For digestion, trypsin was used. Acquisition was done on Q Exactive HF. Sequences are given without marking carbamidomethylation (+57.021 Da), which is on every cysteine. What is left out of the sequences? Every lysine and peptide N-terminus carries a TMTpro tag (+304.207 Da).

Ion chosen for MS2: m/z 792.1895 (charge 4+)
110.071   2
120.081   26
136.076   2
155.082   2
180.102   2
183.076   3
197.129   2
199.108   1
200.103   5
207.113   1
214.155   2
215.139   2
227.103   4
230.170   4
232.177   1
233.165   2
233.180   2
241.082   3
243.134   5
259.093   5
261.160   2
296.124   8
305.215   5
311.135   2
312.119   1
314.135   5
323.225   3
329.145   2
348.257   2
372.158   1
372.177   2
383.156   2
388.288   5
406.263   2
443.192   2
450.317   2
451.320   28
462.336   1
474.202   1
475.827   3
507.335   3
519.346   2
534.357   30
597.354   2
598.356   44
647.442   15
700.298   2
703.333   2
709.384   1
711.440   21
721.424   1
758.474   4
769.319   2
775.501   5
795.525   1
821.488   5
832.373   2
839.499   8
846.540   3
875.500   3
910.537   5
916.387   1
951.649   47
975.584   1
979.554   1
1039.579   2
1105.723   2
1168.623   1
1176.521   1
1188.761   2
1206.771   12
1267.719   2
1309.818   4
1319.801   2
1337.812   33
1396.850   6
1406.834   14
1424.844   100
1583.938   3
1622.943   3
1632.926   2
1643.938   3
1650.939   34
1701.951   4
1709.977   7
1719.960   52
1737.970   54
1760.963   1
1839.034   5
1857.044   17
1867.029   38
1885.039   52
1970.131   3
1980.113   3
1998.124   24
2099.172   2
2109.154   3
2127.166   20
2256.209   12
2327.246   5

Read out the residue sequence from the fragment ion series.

Precursor at m/z 792.1895 and 4+, hence neutral mass 3164.729 Da.

The y-ion series, read from the C-terminus, with a start of 19.018 (water plus a proton):
y1 451.320: +432.302 = K(+304.21)
y2 598.356: +147.036 = M(+15.99)
y3 711.440: +113.084 = L/I
y4 839.499: +128.059 = Q
y5 910.537: +71.038 = A
y6 1039.579: +129.042 = E
y7 1168.623: +129.044 = E
Interval from the last y ion to the full peptide (MH+): 1997.11 = a stretch of undetermined residues

For the b series, read from the N-terminus and start from a proton (1.007):
b1 406.263: +405.256 = T with the terminal +304.21
b2 519.346: +113.083 = L/I
b3 951.649: +432.303 = K(+304.21)
b5 1105.723: +154.074 = possibly G + P
b6 1206.771: +101.048 = T
b7 1337.812: +131.041 = M
b8 1424.844: +87.032 = S
b10 1650.939: +226.095 = possibly E + P
b11 1737.970: +87.031 = S
b12 1885.039: +147.069 = F
b13 1998.124: +113.085 = L/I
b14 2127.166: +129.042 = E
b15 2256.209: +129.043 = E
b16 2327.246: +71.037 = A

From these steps alone: TLK[gap 154.074]TMS[gap 226.095]SFLEEAQLM(+15.99)K. Mass does not tell L from I, so L stands for either.

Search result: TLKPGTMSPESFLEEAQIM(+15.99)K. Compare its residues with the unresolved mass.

PG weighs 154.074, for the gap of 154.074.
PE weighs 226.095, for the gap of 226.095.
Whole peptide: calculated 3164.728 Da, measured 3164.729.

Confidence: 99%
Assignments:
* 451.320 = y(1)
* 598.356 = y(2)
* 711.440 = y(3)
* 839.499 = y(4)
* 910.537 = y(5)
* 1039.579 = y(6)
* 1168.623 = y(7)
* 406.263 = b(1)
* 519.346 = b(2)
* 951.649 = b(3)
* 1105.723 = b(5)
* 1206.771 = b(6)
* 1337.812 = b(7)
* 1424.844 = b(8)
* 1650.939 = b(10)
* 1737.970 = b(11)
* 1885.039 = b(12)
* 1998.124 = b(13)
* 2127.166 = b(14)
* 2256.209 = b(15)
* 2327.246 = b(16)
* 534.357 = y(2)-CH4SO
* 647.442 = y(3)-CH4SO
* 775.501 = y(4)-CH4SO
* 821.488 = y(4)-H2O
* 846.540 = y(5)-CH4SO
* 975.584 = y(6)-CH4SO
* 1188.761 = b(6)-H2O
* 1319.801 = b(7)-H2O
* 1406.834 = b(8)-H2O
* 1632.926 = b(10)-H2O
* 1719.960 = b(11)-H2O
* 1867.029 = b(12)-H2O
* 1980.113 = b(13)-H2O
* 2109.154 = b(14)-H2O
* 1309.818 = a(7)
* 1396.850 = a(8)
* 1622.943 = a(10)
* 1709.977 = a(11)
* 1857.044 = a(12)
* 1970.131 = a(13)
* 2099.172 = a(14)
* 155.082 = int PG
* 199.108 = int PE-CO
* 200.103 = int AQ
* 215.139 = int LE-CO
* 227.103 = int PE
* 233.165 = int FL-CO
* 241.082 = int EE-H2O
* 243.134 = int LE
* 259.093 = int EE
* 261.160 = int FL
* 296.124 = int SPE-H2O
* 311.135 = int EAQ-H2O
* 314.135 = int SPE
* 329.145 = int EAQ
* 372.177 = int LEE
* 474.202 = int PGTMS
* 703.333 = int PESFLE
* 120.081 = imm(F)
* 305.215 = whole tag